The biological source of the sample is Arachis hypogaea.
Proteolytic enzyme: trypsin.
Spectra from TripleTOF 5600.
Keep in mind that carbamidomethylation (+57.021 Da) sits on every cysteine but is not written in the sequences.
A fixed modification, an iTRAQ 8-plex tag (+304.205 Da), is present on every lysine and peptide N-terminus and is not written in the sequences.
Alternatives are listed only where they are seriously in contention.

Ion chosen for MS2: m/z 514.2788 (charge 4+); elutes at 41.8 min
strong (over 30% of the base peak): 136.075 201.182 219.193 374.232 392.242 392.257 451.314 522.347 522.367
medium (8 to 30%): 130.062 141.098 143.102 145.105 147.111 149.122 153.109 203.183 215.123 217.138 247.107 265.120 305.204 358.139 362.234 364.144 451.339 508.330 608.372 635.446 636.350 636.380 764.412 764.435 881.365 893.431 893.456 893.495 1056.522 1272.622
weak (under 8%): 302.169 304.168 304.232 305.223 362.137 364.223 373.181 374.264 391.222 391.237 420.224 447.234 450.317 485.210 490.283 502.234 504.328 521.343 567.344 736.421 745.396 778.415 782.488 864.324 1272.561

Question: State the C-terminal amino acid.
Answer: That is lysine (K).

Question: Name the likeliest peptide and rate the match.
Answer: SPFQEYTDFLAK - 99%

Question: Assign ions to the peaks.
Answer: imm Y 136.075, b1 392.242, y1 451.314, y2 522.347, a3 608.372, y3 635.446, b3 636.350, a4 736.421, b4 764.435, y4 782.488, b5 893.456, b6 1056.522, b8 1272.622

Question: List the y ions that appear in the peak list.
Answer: y1, y2, y3 and y4.

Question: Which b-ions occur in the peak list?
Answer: b1, b3, b4, b5, b6 and b8.

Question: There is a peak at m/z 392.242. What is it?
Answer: The peak at m/z 392.242 is assigned to b1, which represents the first residue (S), charge 1+.